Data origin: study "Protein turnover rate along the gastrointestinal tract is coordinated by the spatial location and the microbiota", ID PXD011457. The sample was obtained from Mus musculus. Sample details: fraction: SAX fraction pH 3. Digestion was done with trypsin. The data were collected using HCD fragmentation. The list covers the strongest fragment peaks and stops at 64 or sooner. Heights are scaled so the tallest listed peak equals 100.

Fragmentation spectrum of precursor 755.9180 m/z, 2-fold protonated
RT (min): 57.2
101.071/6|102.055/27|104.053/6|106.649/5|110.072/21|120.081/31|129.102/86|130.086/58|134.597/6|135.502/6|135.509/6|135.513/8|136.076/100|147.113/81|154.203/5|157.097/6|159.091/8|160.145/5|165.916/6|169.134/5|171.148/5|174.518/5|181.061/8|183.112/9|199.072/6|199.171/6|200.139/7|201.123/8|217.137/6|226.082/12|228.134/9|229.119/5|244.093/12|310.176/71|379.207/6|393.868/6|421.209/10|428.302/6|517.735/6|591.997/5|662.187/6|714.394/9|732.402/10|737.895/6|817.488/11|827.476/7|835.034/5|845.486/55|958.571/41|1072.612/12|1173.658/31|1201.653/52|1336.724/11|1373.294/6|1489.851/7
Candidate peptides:
1) EVFRSIILNEYK: secure
Mods: none; Molecular formula: C70H111N17O20; Matched intensity: 78%; Cleavages seen: 7 of 11; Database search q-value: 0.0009; Protein: Polyribonucleotide nucleotidyltransferase 1, mitochondrial (Pnpt1, Q8K1R3); Protein positions: 346-357; Organism: Mus musculus; Residues whose order the peaks leave open: E1-V2, F3-I6
Peak assignments:
| m/z | ion |
|---|---|
| 147.11 | y1 |
| 310.18 | y2 |
| 229.12 | b2 |
| 732.40 | b6 |
| 845.49 | b7 |
| 958.57 | b8 |
| 1072.61 | b9 |
| 1201.65 | b10 |
| 129.10 | y1-H2O |
| 130.09 | y1-NH3 |
| 421.21 | y3-H2O |
| 714.39 | b6-H2O |
| 827.48 | b7-H2O |
| 102.06 | a1 |
| 201.12 | a2 |
| 817.49 | a7 |
| 1173.66 | a10 |
| 200.14 | internal LN-CO |
| 226.08 | internal NE-H2O |
| 228.13 | internal LN |
| 244.09 | internal NE |
| 120.08 | F immonium |
| 136.08 | Y immonium |